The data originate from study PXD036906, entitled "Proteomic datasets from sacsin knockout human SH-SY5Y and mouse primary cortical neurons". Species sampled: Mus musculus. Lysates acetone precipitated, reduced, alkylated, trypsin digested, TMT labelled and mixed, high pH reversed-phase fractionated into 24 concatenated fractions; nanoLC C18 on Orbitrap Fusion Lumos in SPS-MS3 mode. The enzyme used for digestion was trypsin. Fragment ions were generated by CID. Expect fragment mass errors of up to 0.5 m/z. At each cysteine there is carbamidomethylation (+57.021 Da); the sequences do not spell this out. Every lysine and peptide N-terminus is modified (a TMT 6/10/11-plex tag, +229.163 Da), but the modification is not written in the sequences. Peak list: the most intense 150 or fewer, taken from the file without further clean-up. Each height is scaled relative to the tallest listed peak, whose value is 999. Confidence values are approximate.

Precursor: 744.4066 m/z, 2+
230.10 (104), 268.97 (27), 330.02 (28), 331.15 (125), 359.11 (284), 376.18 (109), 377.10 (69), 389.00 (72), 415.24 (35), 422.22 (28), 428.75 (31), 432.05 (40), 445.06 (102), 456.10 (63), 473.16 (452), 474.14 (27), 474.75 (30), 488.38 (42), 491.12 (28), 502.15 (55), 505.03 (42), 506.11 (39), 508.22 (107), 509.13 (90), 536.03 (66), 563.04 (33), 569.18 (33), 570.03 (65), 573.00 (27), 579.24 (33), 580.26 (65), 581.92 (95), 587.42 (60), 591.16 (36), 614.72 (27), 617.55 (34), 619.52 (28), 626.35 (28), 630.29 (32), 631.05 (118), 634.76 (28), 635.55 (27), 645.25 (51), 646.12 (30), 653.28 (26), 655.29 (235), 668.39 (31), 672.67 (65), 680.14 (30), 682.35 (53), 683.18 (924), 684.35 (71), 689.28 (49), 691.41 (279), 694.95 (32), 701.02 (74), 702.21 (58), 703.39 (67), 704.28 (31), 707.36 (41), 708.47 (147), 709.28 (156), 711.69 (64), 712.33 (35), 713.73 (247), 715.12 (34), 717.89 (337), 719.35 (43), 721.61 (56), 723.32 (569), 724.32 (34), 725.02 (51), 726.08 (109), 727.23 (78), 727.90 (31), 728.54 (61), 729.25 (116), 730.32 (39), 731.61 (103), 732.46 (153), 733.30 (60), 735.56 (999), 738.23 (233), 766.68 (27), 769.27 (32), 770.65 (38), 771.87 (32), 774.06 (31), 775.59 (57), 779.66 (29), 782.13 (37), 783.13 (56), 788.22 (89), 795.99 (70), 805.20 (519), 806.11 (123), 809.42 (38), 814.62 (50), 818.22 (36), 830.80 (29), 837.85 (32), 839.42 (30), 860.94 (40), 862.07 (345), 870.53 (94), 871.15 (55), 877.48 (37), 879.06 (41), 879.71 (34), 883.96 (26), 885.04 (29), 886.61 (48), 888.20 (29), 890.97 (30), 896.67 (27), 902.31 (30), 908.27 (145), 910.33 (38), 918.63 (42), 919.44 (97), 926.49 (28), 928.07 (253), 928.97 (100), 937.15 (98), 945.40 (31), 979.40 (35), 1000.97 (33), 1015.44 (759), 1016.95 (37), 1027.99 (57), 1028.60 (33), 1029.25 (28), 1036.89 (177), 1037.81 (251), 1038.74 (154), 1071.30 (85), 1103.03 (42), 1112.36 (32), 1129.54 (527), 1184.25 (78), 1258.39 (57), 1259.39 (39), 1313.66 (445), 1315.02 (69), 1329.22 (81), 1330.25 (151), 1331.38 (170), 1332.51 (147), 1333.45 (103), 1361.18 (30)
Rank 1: ENPLPQYLER
Confidence: 0.99
Modifications: only the fixed ones | Calculated mass: 1486.7983 Da | Mass error: +0.2 ppm | Matched intensity: 39% | Source protein: Protein NATD1 (Natd1, Q9DBW3) | Protein's organism: Mus musculus | Neutral mass: 1486.799 Da | Order taken from the database: P3-L4, P5-Q6, Y7-E9
Peak annotations:
- 331.15: a1
- 359.11: b1
- 445.06: a2
- 456.10: b2-NH3
- 473.16: b2
- 474.14: b2+i
- 508.22: y8(2+)
- 580.26: y4
- 655.29: a4
- 683.18: b4
- 684.35: b4+i
- 735.56: precursor-H2O(2+)
- 788.22: y6-NH3
- 805.20: y6
- 806.11: y6+i
- 908.27: b6
- 1015.44: y8
- 1129.54: y9
- 1313.66: b9